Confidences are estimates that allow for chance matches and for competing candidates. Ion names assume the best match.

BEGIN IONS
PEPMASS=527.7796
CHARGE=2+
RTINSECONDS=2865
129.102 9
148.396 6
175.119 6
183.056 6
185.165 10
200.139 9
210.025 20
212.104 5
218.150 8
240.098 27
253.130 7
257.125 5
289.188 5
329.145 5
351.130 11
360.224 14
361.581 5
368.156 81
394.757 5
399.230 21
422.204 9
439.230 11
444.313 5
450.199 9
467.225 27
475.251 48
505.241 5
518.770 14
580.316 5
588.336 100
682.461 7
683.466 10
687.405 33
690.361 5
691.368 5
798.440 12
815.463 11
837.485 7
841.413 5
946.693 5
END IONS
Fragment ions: 588.34: y6; 368.16: b3; 475.25: y5; 687.41: y7; 240.10: b2; 467.23: b4; 399.23: y8-18^2; 518.77: precursor-18^2; 360.22: y4; 798.44: y8-17; 815.46: y8; 351.13: b3-17; 439.23: a4; 129.10: y1-18; 200.14: y2-18; 450.20: b4-17; 218.15: y2; 257.13: internal-QQ; 289.19: y3; 212.10: a2; 329.15: internal-DAAA
Shortlist: {"[Gln->pyro-Glu]-QQQVIDAAAK": "99%"}
PTMs: cyclisation to pyroglutamate on the N-terminus | Molecular formula: C45H75N13O16 | Calculated mass: 1053.5455 Da | Error: -0.8 ppm | Share of listed intensity explained: 78% | Bond coverage: 7 of 9 | From protein: Ribonuclease J (rnj, A0A916NUC2) | Order taken from the database: Q1-Q2, A9-K10

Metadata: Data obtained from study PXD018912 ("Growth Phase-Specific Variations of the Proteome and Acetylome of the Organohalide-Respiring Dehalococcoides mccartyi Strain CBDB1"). The origin of the sample is Dehalococcoides mccartyi CBDB1. Recorded for this sample: strain: CBDB1; material: cells; medium: carbonate-buffered synthetic medium with acetate, hydrogen and 1,2,3-trichlorobenzene. The proteins had been digested by trypsin.